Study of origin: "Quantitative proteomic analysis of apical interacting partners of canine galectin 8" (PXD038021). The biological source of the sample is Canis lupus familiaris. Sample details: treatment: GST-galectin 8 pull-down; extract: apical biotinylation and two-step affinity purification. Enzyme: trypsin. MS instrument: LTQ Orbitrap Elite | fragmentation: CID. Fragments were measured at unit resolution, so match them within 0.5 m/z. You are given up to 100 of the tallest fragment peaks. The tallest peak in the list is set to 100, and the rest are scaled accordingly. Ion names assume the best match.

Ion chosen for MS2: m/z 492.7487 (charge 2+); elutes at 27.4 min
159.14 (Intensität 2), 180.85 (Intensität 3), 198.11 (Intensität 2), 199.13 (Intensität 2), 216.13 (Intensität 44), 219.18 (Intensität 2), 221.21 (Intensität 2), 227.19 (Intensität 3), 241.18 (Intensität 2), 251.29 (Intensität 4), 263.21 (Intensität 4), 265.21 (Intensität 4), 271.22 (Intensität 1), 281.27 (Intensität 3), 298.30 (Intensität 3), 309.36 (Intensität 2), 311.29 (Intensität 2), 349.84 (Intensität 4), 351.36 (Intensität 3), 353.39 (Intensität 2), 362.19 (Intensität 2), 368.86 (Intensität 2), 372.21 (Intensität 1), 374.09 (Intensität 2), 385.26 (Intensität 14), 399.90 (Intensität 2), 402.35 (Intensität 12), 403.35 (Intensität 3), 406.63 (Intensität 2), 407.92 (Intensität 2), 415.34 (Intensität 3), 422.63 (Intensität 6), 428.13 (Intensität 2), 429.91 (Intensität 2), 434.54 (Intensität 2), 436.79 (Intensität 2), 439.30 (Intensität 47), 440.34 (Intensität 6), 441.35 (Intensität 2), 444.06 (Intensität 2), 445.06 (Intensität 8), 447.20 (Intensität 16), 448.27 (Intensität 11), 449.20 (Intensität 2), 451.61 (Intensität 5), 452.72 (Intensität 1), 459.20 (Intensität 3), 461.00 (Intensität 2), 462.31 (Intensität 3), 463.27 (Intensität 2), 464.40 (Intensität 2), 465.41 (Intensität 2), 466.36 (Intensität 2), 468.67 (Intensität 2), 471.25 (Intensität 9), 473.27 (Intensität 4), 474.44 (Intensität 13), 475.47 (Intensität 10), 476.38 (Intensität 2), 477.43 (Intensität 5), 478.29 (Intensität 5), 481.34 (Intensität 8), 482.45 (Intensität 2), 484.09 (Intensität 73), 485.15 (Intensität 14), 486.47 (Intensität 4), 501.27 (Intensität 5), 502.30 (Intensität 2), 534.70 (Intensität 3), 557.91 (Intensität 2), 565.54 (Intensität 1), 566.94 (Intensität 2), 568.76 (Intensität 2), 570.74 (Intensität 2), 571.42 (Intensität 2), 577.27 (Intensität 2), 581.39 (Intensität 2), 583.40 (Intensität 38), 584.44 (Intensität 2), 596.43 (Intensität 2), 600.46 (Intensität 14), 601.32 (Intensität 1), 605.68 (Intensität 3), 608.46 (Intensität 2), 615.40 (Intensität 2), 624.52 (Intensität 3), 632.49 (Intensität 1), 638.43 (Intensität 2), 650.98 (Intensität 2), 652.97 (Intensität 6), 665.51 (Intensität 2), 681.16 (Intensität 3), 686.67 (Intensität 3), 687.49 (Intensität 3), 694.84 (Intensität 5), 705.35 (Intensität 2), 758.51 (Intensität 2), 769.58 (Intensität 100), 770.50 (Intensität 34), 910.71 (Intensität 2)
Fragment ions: none made
Sequence: unknown
Measured neutral mass: 983.483 Da